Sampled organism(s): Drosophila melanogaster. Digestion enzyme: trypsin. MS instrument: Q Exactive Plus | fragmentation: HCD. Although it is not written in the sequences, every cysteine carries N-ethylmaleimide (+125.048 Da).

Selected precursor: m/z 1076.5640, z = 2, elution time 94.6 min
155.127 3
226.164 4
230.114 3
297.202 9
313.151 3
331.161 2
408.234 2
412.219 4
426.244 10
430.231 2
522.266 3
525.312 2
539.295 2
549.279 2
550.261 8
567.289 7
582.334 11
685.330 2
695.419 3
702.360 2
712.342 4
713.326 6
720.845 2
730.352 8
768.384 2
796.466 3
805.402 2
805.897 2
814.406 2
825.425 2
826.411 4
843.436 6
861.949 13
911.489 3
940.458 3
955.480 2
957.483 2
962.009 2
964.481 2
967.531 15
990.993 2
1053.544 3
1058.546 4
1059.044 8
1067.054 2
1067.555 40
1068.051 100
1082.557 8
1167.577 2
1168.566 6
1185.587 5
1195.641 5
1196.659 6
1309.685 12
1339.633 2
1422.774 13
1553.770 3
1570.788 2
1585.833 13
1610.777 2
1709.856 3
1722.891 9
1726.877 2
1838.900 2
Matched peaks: parent-NH3(2+) 1068.051, parent-H2O(2+) 1067.555, y10 967.531, y15 1585.833, y14 1422.774, y16(2+) 861.949, y13 1309.685, y6 582.334, y4 426.244, y3 297.202, y16 1722.891, b6 730.352, b5-NH3 550.261, y11 1082.557, b5 567.289, b6-NH3 713.326, b10-NH3 1168.566, b7 843.436, y12 1195.641, b10 1185.587, b4-H2O 412.219, b7-NH3 826.411, y2 226.164, b6-H2O 712.342, b9-NH3 1053.544, y7 695.419, b14-NH3 1553.770, y17(2+) 911.489, y8 796.466, b2 230.114, b8-NH3 940.458, b16-NH3 1709.856, y1 155.127, b3-H2O 313.151, y18(2+) 962.009, b15-NH3(2+) 805.897, b13-NH3(2+) 720.845, b5-H2O 549.279, b8 957.483, b4 430.231, b14 1570.788, b7-H2O 825.425, y5 525.312, b16 1726.877, b15(2+) 814.406, a5 539.295, y4-H2O 408.234, b10-H2O 1167.577, b15-H2O(2+) 805.402, b3 331.161, a6 702.360, b17-NH3 1838.900, b19-NH3(2+) 990.993, b15-NH3 1610.777, b12-NH3 1339.633
Top hit: QTTVHYLNLDGNTLGVEAAK(+8.01)
Est. probability: 0.99
Mods: a heavy SILAC label on K20
Theoretical neutral mass: 2151.1051 Da
Mass error: +3.9 ppm
Cleavages seen: 17 of 19
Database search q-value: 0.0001
Stretches of unproven order: Q1-T2, G11-N12